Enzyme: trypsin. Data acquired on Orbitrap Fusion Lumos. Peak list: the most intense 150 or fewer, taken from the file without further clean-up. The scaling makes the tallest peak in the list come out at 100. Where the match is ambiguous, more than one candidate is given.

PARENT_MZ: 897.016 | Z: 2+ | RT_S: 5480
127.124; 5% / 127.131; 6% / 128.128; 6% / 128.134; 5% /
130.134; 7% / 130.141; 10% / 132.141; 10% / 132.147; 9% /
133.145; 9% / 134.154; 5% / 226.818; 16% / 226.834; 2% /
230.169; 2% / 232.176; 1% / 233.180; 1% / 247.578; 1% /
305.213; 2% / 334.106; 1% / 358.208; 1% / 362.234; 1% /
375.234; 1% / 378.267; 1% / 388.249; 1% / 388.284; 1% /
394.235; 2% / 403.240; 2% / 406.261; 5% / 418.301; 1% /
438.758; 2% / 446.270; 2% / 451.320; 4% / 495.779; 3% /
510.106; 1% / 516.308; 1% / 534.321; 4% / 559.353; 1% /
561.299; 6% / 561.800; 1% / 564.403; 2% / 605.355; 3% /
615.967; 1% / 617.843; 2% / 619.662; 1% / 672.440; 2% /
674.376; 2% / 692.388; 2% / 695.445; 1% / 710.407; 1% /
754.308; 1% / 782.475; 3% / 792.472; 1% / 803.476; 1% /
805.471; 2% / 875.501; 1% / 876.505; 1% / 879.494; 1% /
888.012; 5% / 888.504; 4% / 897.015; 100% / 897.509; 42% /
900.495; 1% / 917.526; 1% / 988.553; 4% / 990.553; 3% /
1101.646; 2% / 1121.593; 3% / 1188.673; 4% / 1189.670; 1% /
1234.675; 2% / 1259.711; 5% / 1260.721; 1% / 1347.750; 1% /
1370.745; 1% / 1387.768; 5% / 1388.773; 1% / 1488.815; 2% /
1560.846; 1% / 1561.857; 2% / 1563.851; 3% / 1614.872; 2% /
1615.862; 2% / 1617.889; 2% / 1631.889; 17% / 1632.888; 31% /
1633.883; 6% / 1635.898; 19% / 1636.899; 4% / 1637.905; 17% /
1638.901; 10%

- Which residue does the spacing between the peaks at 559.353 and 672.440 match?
  Peak-to-peak difference 113.087; matches leucine or isoleucine (L/I), residue mass 113.084.

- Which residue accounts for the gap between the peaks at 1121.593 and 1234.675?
  It works out to 113.082, which fits leucine or isoleucine (L/I) (residue mass 113.084).

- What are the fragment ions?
  127.124 reporter, 127.131 reporter, 128.128 reporter, 128.134 reporter, 130.134 reporter, 130.141 reporter, 132.141 reporter, 132.147 reporter, 133.145 reporter, 134.154 reporter, 305.213 whole tag, 358.208 y3-NH3, 375.234 y3, 378.267 a1, 406.261 b1, 446.270 y4, 516.308 b2-H2O, 534.321 b2, 559.353 y5, 605.355 b3, 672.440 y6, 674.376 b4-H2O, 692.388 b4, 803.476 y7, 805.471 b5, 876.505 b6, 888.012 p-H2O^2, 897.015 p^2, 897.509 p^2+i, 900.495 y8-NH3, 917.526 y8, 988.553 y9, 990.553 b7, 1101.646 y10, 1121.593 b8, 1188.673 y11, 1189.670 y11+i, 1234.675 b9, 1259.711 y12, 1260.721 y12+i, 1347.750 b10, 1370.745 y13-NH3, 1387.768 y13, 1388.773 y13+i

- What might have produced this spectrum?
  [+304.2071]-TQASIANMLLALSR
How sure: 99%
Other possibilities: none found